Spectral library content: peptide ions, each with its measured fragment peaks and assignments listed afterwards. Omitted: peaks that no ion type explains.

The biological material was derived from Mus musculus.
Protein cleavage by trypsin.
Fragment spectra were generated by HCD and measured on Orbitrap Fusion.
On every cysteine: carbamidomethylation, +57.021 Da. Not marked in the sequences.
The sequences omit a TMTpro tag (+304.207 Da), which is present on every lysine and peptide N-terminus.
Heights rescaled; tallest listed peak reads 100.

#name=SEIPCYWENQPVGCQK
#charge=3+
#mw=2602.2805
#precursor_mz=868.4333
m/z (Th) & Int. & assignment \\
136.0763 & 19 & imm Y \\
159.0924 & 17 & imm W \\
258.0915 & 9 & int PC \\
305.2160 & 14 & cleaved tag \\
316.1309 & 4 & int WE \\
350.1517 & 5 & int YW \\
392.2494 & 11 & b(1) \\
451.3224 & 40 & y(1) \\
496.7820 & 18 & y(6)^2 \\
521.2913 & 36 & b(2) \\
579.3828 & 10 & y(2) \\
606.3778 & 10 & a(3) \\
616.3649 & 5 & b(3)-H2O \\
634.3757 & 100 & b(3) \\
736.2787 & 4 & int PCYWE \\
739.4109 & 8 & y(3) \\
796.4331 & 34 & y(4) \\
891.4595 & 21 & b(5) \\
895.5020 & 8 & y(5) \\
992.5543 & 45 & y(6) \\
1026.5283 & 5 & a(6) \\
1054.5197 & 27 & b(6) \\
1212.6051 & 4 & a(7) \\
1240.5984 & 5 & b(7) \\
Certainty: 99%

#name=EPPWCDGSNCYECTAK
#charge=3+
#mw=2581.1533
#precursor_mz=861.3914
m/z (Th) & Int. & assignment \\
136.0757 & 10 & imm Y \\
159.0915 & 4 & imm W \\
256.1441 & 3 & int PW-CO \\
275.0816 & 4 & int NC \\
276.0656 & 3 & int CD \\
284.1384 & 3 & int PW \\
305.2146 & 8 & cleaved tag \\
381.1929 & 7 & int PPW \\
406.2631 & 11 & a(1) \\
434.2579 & 100 & b(1) \\
451.3209 & 51 & y(1) \\
453.1460 & 4 & int CYE \\
522.3588 & 36 & y(2) \\
531.3111 & 13 & b(2) \\
623.4058 & 26 & y(3) \\
656.2497 & 11 & int PPWCD \\
783.4355 & 27 & y(4) \\
786.4489 & 11 & a(4) \\
814.4426 & 24 & b(4) \\
894.4756 & 7 & y(5)-H2O \\
912.4789 & 18 & y(5) \\
974.4693 & 7 & b(5) \\
1075.5430 & 9 & y(6) \\
1089.5054 & 9 & b(6) \\
Certainty: 99%

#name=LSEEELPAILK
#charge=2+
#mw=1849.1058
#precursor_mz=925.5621
m/z (Th) & Int. & assignment \\
305.2154 & 47 & cleaved tag \\
390.3051 & 15 & a(1) \\
418.2999 & 30 & b(1) \\
451.3218 & 100 & y(1) \\
564.4052 & 39 & y(2) \\
634.3735 & 18 & b(3) \\
677.4901 & 20 & y(3) \\
763.4185 & 21 & b(4) \\
845.5795 & 74 & y(5) \\
892.4614 & 61 & b(5) \\
1005.5450 & 59 & b(6) \\
Certainty: 99%

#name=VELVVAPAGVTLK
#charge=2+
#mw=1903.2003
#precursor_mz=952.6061
m/z (Th) & Int. & assignment \\
102.0552 & 5 & imm E \\
169.0983 & 12 & int AP \\
305.2151 & 29 & cleaved tag \\
376.2910 & 12 & a(1) \\
404.2845 & 45 & b(1) \\
451.3217 & 69 & y(1) \\
533.3273 & 37 & b(2) \\
564.4051 & 15 & y(2) \\
646.4113 & 55 & b(3) \\
665.4531 & 36 & y(3) \\
717.4839 & 16 & a(4) \\
745.4805 & 81 & b(4) \\
821.5474 & 20 & y(5) \\
844.5483 & 59 & b(5) \\
915.5851 & 51 & b(6) \\
989.6342 & 100 & y(7) \\
1060.6711 & 45 & y(8) \\
1159.7460 & 16 & y(9) \\
Certainty: 99%

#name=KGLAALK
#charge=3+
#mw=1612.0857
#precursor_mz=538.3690
m/z (Th) & Int. & assignment \\
305.2155 & 17 & cleaved tag \\
369.2634 & 8 & b(1)^2 \\
451.3221 & 100 & y(1) \\
454.3173 & 12 & b(3)^2 \\
489.8362 & 15 & b(4)^2 \\
525.3538 & 18 & b(5)^2 \\
564.4063 & 51 & y(2) \\
581.8950 & 11 & b(6)^2 \\
635.4426 & 22 & y(3) \\
706.4776 & 15 & y(4) \\
876.5850 & 17 & y(6) \\
1049.6996 & 8 & b(5) \\
Certainty: 98%

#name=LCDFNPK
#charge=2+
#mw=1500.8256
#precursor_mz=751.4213
m/z (Th) & Int. & assignment \\
120.0813 & 10 & imm F \\
305.2160 & 28 & cleaved tag \\
390.3048 & 11 & a(1) \\
418.3003 & 27 & b(1) \\
451.3222 & 92 & y(1) \\
548.3755 & 100 & y(2) \\
662.4194 & 10 & y(3) \\
693.3581 & 33 & b(3) \\
742.9133 & 11 & precursor-NH3^2 \\
809.4875 & 14 & y(4) \\
812.4318 & 10 & a(4) \\
840.4296 & 11 & b(4) \\
926.4722 & 9 & a(5) \\
954.4709 & 61 & b(5) \\
1084.5405 & 8 & y(6) \\
Certainty: 99%